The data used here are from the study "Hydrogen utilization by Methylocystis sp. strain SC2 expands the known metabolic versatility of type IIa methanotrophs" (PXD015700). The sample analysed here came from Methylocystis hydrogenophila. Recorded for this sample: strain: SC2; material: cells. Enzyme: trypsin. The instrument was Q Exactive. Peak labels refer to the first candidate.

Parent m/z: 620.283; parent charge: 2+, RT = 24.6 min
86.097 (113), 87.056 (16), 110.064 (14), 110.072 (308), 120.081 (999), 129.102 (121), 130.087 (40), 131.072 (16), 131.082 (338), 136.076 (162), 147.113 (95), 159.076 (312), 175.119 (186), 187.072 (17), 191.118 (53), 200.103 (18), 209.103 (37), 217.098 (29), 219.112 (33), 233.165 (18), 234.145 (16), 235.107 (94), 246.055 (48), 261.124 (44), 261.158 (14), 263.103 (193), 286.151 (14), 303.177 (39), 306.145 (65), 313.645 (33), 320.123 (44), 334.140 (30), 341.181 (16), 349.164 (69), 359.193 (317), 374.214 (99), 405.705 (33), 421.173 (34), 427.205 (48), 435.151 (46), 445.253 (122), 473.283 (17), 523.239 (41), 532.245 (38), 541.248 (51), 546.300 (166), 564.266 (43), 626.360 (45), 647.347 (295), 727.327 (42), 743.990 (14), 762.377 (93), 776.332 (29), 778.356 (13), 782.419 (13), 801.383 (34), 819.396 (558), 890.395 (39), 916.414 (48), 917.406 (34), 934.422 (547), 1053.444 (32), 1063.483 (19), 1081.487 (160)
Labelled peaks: 175.119 y1, 303.177 y2, 374.214 y3, 445.253 y4, 546.300 y5, 647.347 y6, 762.377 y7, 819.396 y8, 934.422 y9, 1081.487 y10, 541.248 y10++, 159.076 b2, 306.145 b3, 421.173 b4, 286.151 y2-NH3, 801.383 y8-H2O, 916.414 y9-H2O, 1063.483 y10-H2O, 532.245 y10-H2O++, 131.082 a2, 191.118 internal AF-CO, 200.103 internal AQ, 219.112 internal AF, 235.107 internal FD-CO, 263.103 internal FD, 320.123 internal FDG, 334.140 internal AFD, 435.151 internal FDGD, 120.081 imm(F)
Candidate: SAFDGDTTAAQR (confident)
Calculated mass: 1238.5527 Da | Share of listed intensity explained: 70% | Backbone bonds with an ion: 10 of 11 | Measured neutral mass: 1238.551 Da | Residues whose order the peaks leave open: S1-A2